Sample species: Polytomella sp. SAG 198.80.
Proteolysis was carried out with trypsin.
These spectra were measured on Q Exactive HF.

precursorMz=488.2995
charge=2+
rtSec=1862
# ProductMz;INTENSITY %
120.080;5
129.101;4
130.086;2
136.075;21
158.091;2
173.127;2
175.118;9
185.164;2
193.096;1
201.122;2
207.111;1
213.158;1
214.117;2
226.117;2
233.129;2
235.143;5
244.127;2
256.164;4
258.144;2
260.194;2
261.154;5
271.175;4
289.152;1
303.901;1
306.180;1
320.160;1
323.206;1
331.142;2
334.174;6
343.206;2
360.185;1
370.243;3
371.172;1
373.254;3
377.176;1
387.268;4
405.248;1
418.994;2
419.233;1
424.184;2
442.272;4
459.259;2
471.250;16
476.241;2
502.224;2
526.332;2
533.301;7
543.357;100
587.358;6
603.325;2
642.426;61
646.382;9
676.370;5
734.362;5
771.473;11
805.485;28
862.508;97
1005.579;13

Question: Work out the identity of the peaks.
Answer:
  543.357 y5
  862.508 y8
  642.426 y6
  805.485 y7
  136.075 imm Y
  175.118 y1
  334.174 b3
  271.175 y2-NH3
  387.268 y3
  256.164 int(VGV)
  370.243 y3-NH3
  526.332 y5-NH3
  158.091 y1-NH3
  185.164 int(VL-CO)
  306.180 a3
  320.160 int(GYV)
  377.176 int(GYVG)
  213.158 int(VL)

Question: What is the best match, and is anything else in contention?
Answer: LGYVGVVLR
P(correct): 99%
Other contenders: none

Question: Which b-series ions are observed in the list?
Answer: b3.